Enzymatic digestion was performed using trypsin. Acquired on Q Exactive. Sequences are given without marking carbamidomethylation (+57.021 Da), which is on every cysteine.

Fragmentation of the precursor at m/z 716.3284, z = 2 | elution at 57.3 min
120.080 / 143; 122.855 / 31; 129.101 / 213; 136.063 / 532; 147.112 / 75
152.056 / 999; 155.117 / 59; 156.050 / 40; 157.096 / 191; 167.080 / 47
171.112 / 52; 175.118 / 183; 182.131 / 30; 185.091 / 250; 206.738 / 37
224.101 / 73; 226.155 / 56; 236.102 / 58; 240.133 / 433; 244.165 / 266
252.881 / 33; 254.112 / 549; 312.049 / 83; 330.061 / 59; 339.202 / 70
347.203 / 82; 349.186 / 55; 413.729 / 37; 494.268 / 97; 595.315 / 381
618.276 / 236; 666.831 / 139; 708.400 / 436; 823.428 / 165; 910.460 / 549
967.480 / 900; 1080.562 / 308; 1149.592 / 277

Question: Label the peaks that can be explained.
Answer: {"y1": 175.12, "y3": 347.20, "y4": 494.27, "y5": 595.32, "y6": 708.40, "y7": 823.43, "y8": 910.46, "y9": 967.48, "y10": 1080.56, "b2": 185.09, "y11-H3PO4": 1149.59, "b2-H2O": 167.08, "b3-H3PO4": 254.11, "a2": 157.10, "internal LG": 171.11, "immonium F": 120.08}

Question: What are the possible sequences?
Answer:
1. SPS(ph)LGSDLTFATR: 0.90
2. S(ph)PSLGSDLTFATR: 0.05

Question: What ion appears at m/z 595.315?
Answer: m/z: 595.315 | Ion: y5 | Description: the last 5 residues (TFATR), charge 1+

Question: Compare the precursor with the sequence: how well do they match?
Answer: That is an error of -1.4 ppm, since the calculated m/z is 716.3294.

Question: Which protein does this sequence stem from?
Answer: Beta-2-syntrophin (Sntb2, Q61235), residues 373 to 385.